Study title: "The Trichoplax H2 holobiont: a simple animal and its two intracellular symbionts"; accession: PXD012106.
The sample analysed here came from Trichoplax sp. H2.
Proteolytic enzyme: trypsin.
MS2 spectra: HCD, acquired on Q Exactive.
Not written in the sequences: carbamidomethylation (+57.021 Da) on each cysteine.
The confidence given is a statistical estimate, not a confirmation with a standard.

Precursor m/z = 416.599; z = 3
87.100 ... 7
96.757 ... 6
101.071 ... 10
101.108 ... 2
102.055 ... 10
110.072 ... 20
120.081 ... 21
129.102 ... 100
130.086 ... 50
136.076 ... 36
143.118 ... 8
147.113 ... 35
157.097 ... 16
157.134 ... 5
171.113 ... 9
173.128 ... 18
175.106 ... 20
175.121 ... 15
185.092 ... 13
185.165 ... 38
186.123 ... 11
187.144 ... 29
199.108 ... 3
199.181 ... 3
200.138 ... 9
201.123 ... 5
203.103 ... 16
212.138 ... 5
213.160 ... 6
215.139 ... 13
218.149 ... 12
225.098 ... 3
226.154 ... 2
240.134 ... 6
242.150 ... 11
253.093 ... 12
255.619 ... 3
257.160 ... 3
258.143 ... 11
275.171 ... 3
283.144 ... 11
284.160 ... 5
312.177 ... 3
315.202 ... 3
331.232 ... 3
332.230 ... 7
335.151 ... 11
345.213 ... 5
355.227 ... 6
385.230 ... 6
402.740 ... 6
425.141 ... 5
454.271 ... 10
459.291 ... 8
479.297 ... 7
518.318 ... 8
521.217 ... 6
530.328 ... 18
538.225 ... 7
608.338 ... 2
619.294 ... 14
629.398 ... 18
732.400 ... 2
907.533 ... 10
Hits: {"LVKPTHQILAK": 0.99}
Elemental formula: C58H102N16O14
Bonds covered: 6 of 10
Order not fixed by the main ion series: L1-V2, P4-Q7
Assigned peaks: imm(Q) (101.071), imm(K) (101.108), imm(H) (110.072), y1-H2O+ (129.102), y1-NH3+ (130.086), y1+ (147.113), a2+ (185.165), y2-H2O+ (200.138), y2-NH3+ (201.123), b2+ (213.160), y2+ (218.149), y3+ (331.232), b7++ (402.740), y8++ (454.271), y9++ (518.318), y8+ (907.533)